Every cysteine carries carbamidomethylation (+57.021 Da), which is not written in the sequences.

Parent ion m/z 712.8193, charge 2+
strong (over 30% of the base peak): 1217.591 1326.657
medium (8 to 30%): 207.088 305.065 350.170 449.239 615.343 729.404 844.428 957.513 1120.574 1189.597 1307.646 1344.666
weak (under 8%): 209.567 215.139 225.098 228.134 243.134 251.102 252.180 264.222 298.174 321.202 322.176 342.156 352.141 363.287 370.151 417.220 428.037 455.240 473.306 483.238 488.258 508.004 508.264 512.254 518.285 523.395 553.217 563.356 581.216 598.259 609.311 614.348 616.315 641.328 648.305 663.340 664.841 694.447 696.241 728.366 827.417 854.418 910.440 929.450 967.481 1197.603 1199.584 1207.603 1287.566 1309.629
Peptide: HS[Phospho]YIDLQAGGGAR (99%)
Modified residues: phosphorylation on S2
Explained intensity: 37%
Bond coverage: 8 of 12
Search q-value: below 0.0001
Species: Homo sapiens
Precursor neutral mass: 1423.624 Da
Assignments: b2-H3PO4 at 207.088, b2 at 305.065, b3-H3PO4 at 370.151, y5 at 417.220, b4-H3PO4 at 483.238, y6 at 488.258, b10-NH3²⁺ at 553.217, b4 at 581.216, b5-H3PO4 at 598.259, y7 at 616.315, b5 at 696.241, y8 at 729.404, y9 at 844.428, b8-H3PO4 at 910.440, y10 at 957.513, y11 at 1120.574, y12-H3PO4 at 1189.597, y12 at 1287.566

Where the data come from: Sample origin: Homo sapiens. Protein cleavage by trypsin. The instrument used was Q Exactive HF-X. The software merged each recognised isotope cluster into one peak at charge 1.